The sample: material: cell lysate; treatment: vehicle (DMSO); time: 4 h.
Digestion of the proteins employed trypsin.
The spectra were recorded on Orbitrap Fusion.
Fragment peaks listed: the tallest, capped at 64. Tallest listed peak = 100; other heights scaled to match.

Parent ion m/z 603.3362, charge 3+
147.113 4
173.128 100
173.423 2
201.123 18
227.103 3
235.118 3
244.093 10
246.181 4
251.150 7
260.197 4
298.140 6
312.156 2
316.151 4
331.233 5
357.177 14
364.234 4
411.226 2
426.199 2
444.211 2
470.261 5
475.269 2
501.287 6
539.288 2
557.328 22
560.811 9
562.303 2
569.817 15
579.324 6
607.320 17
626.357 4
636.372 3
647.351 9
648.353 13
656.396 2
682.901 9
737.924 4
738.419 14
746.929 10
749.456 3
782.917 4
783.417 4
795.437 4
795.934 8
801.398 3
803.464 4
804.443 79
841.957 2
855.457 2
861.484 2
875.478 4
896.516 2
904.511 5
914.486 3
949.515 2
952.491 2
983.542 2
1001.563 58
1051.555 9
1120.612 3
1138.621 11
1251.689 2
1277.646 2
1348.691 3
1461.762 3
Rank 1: SLDQLLHPTFVPEALK
P(correct): 0.99
Chemical formula: C84H134N20O24; Monoisotopic mass: 1806.9880 Da; Precursor error: -0.7 ppm; Backbone bonds with an ion: 13 of 15; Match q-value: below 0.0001; Precursor neutral mass: 1806.987 Da
Annotation: a2 (173.128); y14++ (804.443); y9 (1001.563); y5 (557.328); b2 (201.123); y10++ (569.817); y13-NH3++ (738.419); internal LDQ (357.177); y10 (1138.621); internal DQ (244.093); y13++ (746.929); y12++ (682.901); y10-H2O++ (560.811); y14-NH3++ (795.934); internal LH (251.150); y9++ (501.287); b3-H2O (298.140); y8 (904.511); internal LDQL (470.261); y3 (331.233); b3 (316.151); y11++ (626.357); y1 (147.113); y2 (260.197); y14-H2O++ (795.437); internal LLH (364.234); y13-H2O++ (737.924); y7 (803.464); internal HP (235.118); internal PE (227.103); y10-H2O (1120.612); b4-H2O (426.199); y6 (656.396); b4 (444.211); internal PEAL (411.226)